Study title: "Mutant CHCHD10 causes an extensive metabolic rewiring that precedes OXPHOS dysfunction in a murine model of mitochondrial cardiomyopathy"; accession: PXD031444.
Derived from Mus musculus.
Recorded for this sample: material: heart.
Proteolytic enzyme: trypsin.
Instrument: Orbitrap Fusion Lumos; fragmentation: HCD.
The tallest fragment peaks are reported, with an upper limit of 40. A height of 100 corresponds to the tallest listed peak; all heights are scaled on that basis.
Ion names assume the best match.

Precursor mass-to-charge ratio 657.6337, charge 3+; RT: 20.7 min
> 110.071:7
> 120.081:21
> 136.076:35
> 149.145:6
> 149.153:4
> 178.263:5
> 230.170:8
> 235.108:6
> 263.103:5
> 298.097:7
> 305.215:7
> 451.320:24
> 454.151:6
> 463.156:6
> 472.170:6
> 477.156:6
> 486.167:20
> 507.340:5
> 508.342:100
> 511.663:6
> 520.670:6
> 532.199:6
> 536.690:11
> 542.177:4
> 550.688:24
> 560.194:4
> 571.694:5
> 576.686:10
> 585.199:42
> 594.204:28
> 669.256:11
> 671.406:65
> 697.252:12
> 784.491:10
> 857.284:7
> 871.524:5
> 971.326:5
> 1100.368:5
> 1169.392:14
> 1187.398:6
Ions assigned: 451.320 (y1 +K[+304.2071]) | 508.342 (y2 +G) | 671.406 (y3 +Y) | 784.491 (y4 +L) | 871.524 (y5 +S) | 263.103 (b2 +FD) | 560.194 (b4 +C[+57.0215]H) | 697.252 (b5 +H) | 857.284 (b6 +C[+57.0215]) | 971.326 (b7 +N) | 486.167 (b7^2) | 1100.368 (b8 +E) | 550.688 (b8^2) | 1187.398 (b9 +S) | 594.204 (b9^2) | 542.177 (b4-H2O) | 1169.392 (b9-H2O) | 585.199 (b9-H2O^2) | 235.108 (a2) | 532.199 (a4) | 669.256 (a5) | 298.097 (int(C[+57.0215]H)) | 110.071 (imm H) | 120.081 (imm F) | 136.076 (imm Y) | 305.215 (intact tag)
What it could be:
* FDC[+57.0215]HHC[+57.0215]NESLYGK[+304.2071]	99%
Mods: carbamidomethylation on C3, carbamidomethylation on C6 and a TMTpro tag on K13 | Formula: C78[13C]7H124N22[15N]2O26S2 | Calculated mass: 1969.8736 Da | Bonds covered: 10 of 12 | Protein match: Four and a half LIM domains protein 2 (Fhl2, O70433) | Protein positions: 5-17